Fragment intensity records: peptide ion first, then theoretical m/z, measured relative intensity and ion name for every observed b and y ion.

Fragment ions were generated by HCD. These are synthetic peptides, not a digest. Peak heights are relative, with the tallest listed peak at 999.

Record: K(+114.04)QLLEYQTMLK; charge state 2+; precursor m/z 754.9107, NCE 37
147.113 ... 729 (y1)
260.197 ... 729 (y2)
371.204 ... 529 (b2)
391.237 ... 599 (y3)
484.288 ... 639 (b3)
492.285 ... 859 (y4)
620.344 ... 260 (y5)
726.414 ... 260 (b5)
783.407 ... 599 (y6)
912.450 ... 729 (y7)
1025.534 ... 719 (y8)
1118.584 ... 190 (b8)
1138.618 ... 999 (y9)
1249.625 ... 220 (b9)
1266.676 ... 190 (y10)

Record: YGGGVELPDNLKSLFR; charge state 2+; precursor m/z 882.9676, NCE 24
175.119 ... 50 (y1)
335.135 ... 50 (b4)
434.203 ... 80 (b5)
522.303 ... 90 (y4)
563.246 ... 150 (b6)
601.848 ... 50 (y10++)
650.398 ... 30 (y5)
666.370 ... 60 (y11++)
676.330 ... 230 (b7)
715.904 ... 60 (y12++)
744.414 ... 70 (y13++)
772.925 ... 100 (y14++)
801.436 ... 90 (y15++)
877.525 ... 100 (y7)
888.410 ... 70 (b9)
1089.605 ... 999 (y9)
1115.537 ... 60 (b11)
1202.689 ... 230 (y10)
1243.632 ... 50 (b12)
1331.732 ... 240 (y11)
1590.816 ... 30 (b15)

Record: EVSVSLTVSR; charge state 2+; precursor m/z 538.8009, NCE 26
175.119 ... 20 (y1)
229.118 ... 170 (b2)
262.151 ... 80 (y2)
316.150 ... 70 (b3)
361.219 ... 90 (y3)
424.745 ... 10 (y8++)
462.267 ... 290 (y4)
575.351 ... 230 (y5)
662.383 ... 999 (y6)
761.452 ... 160 (y7)
848.484 ... 719 (y8)

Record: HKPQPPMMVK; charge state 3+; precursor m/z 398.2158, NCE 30
147.113 ... 906 (y1)
246.181 ... 337 (y2)
266.161 ... 441 (b2)
294.666 ... 395 (b5++)
343.193 ... 174 (b6++)
351.688 ... 999 (y6++)
363.214 ... 70 (b3)
408.713 ... 581 (b7++)
474.233 ... 465 (b8++)
491.272 ... 279 (b4)
508.262 ... 174 (y4)
605.315 ... 999 (y5)
702.368 ... 674 (y6)
816.419 ... 46 (b7)
947.459 ... 81 (b8)

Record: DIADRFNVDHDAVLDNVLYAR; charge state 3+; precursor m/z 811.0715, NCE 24
175.119 ... 50 (y1)
229.118 ... 50 (b2)
246.156 ... 50 (y2)
409.219 ... 130 (y3)
415.182 ... 10 (b4)
482.267 ... 10 (y8++)
522.303 ... 140 (y4)
571.283 ... 20 (b5)
592.278 ... 230 (b10++)
621.372 ... 40 (y5)
649.792 ... 779 (b11++)
685.310 ... 979 (b12++)
693.362 ... 270 (y12++)
734.844 ... 999 (b13++)
735.415 ... 170 (y6)
750.876 ... 70 (y13++)
791.386 ... 370 (b14++)
800.410 ... 30 (y14++)
832.395 ... 30 (b7)
848.900 ... 290 (b15++)
850.442 ... 410 (y7)
905.921 ... 110 (b16++)
930.966 ... 10 (y16++)
931.463 ... 70 (b8)
955.456 ... 130 (b17++)
963.526 ... 629 (y8)
1009.016 ... 20 (y17++)
1011.998 ... 70 (b18++)
1046.490 ... 190 (b9)
1062.594 ... 240 (y9)
1093.529 ... 70 (b19++)
1102.048 ... 30 (y19++)
1133.631 ... 220 (y10)
1248.658 ... 150 (y11)

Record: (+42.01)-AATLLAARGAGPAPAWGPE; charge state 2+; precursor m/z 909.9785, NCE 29
185.092 ... 10 (b2)
245.113 ... 999 (y2)
286.140 ... 90 (b3)
302.135 ... 719 (y3)
399.224 ... 220 (b4)
488.214 ... 410 (y4)
512.308 ... 150 (b5)
559.251 ... 10 (y5)
582.330 ... 20 (b13++)
583.345 ... 90 (b6)
630.857 ... 20 (b14++)
654.382 ... 20 (b7)
656.304 ... 899 (y6)
727.341 ... 30 (y7)
759.415 ... 60 (b16++)
787.926 ... 100 (b17++)
810.483 ... 300 (b8)
824.394 ... 200 (y8)
836.452 ... 20 (b18++)
867.505 ... 70 (b9)
881.415 ... 400 (y9)
938.542 ... 759 (b10)
952.452 ... 30 (y10)
995.563 ... 430 (b11)
1009.474 ... 120 (y11)
1092.616 ... 20 (b12)
1163.653 ... 919 (b13)
1165.575 ... 90 (y12)
1236.612 ... 130 (y13)
1260.706 ... 20 (b14)
1307.649 ... 120 (y14)
1331.743 ... 440 (b15)
1420.733 ... 60 (y15)
1517.822 ... 400 (b16)
1574.844 ... 260 (b17)